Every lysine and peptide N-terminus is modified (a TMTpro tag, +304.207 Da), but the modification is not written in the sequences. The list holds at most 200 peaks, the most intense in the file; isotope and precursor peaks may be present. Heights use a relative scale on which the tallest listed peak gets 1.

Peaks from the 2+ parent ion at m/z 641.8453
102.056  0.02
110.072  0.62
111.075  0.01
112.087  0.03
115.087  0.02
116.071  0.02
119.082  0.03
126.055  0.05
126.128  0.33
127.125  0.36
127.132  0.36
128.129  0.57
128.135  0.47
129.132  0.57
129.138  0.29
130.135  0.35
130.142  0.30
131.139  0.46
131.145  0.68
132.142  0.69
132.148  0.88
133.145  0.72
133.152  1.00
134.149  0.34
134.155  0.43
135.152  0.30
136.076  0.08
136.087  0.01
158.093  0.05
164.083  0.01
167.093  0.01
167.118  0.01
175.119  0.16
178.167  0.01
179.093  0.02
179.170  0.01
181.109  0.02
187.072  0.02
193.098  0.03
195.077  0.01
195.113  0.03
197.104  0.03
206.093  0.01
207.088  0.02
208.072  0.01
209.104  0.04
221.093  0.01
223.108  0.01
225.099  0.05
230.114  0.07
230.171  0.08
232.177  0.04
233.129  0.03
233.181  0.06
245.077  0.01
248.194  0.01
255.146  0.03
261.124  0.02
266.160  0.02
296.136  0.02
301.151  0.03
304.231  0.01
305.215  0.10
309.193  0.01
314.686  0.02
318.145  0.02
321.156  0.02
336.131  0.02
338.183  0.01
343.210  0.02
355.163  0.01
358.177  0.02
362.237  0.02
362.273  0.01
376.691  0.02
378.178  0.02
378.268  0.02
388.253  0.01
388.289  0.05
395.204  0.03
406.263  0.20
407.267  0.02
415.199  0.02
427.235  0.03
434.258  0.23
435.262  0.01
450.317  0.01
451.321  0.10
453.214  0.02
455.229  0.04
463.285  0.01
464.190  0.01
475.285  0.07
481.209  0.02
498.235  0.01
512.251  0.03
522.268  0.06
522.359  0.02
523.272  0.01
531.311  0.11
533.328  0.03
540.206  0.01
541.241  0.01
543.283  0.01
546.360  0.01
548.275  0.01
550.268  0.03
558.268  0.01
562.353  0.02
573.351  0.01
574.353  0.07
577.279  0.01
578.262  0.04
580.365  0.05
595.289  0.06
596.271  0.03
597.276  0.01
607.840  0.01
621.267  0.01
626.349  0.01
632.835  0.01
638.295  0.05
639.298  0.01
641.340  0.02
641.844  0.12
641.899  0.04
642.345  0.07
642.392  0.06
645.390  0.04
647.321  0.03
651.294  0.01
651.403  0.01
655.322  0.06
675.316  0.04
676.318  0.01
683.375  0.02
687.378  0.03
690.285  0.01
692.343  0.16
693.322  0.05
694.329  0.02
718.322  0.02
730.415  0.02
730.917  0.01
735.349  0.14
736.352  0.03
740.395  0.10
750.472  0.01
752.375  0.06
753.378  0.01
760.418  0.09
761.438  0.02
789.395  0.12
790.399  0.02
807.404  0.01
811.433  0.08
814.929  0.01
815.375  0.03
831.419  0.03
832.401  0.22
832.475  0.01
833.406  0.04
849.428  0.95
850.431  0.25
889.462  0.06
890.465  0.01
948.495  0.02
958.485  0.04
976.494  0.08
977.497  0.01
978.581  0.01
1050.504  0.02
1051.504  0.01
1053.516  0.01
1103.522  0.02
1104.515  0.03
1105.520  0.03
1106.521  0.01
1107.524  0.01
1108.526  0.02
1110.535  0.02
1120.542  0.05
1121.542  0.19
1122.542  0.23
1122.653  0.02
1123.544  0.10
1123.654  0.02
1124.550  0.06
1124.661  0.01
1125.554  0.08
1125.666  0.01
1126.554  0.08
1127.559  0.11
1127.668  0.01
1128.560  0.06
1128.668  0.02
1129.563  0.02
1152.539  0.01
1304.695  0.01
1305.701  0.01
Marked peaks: 102.06 -> immonium E, 112.09 -> immonium R-NH3, 126.13 -> reporter, 127.13 -> reporter, 127.13 -> reporter, 128.13 -> reporter, 128.14 -> reporter, 129.13 -> reporter, 129.14 -> reporter, 130.14 -> reporter, 130.14 -> reporter, 131.14 -> reporter, 131.15 -> reporter, 132.14 -> reporter, 132.15 -> reporter, 133.15 -> reporter, 133.15 -> reporter, 134.15 -> reporter, 134.16 -> reporter, 135.15 -> reporter, 136.08 -> immonium Y, 158.09 -> y1-NH3+, 175.12 -> y1+, 305.22 -> tag ion, 318.15 -> PYG internal, 321.16 -> y2-NH3+, 338.18 -> y2+, 358.18 -> PPY internal, 376.69 -> y6++, 378.18 -> y3-NH3+, 395.20 -> y3+, 406.26 -> a1+, 407.27 -> a1+ M+1, 415.20 -> PPYG internal, 434.26 -> b1+, 435.26 -> b1+ M+1, 455.23 -> PPPY internal, 481.21 -> PYGY internal, 512.25 -> PPPYG internal, 531.31 -> b2+, 541.24 -> y4-NH3+, 558.27 -> y4+, 578.26 -> PPYGY internal, 632.84 -> precursor-H2O++, 638.30 -> y5-NH3+, 639.30 -> y5-NH3+ M+1, 641.84 -> precursor++, 642.35 -> precursor++ M+1, 655.32 -> y5+, 675.32 -> PPPYGY internal, 676.32 -> PPPYGY internal M+1, 735.35 -> y6-NH3+, 736.35 -> y6-NH3+ M+1, 752.38 -> y6+, 753.38 -> y6+ M+1, 832.40 -> y7-NH3+, 833.41 -> y7-NH3+ M+1, 849.43 -> y7+, 850.43 -> y7+ M+1
Candidate: EPPPYGYR
Confidence in the match: 0.98
Next best: nothing close
Modifications: only the fixed ones
Bonds covered: 7 of 7
Measured neutral mass: 1281.676 Da

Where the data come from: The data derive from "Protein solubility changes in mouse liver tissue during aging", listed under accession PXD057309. The sample comes from Mus musculus. Conditions of this sample: run type: fraction series; material: liver; fraction: 22. Proteins were proteolysed with trypsin. Fragmentation: HCD; instrument: Orbitrap Exploris 480.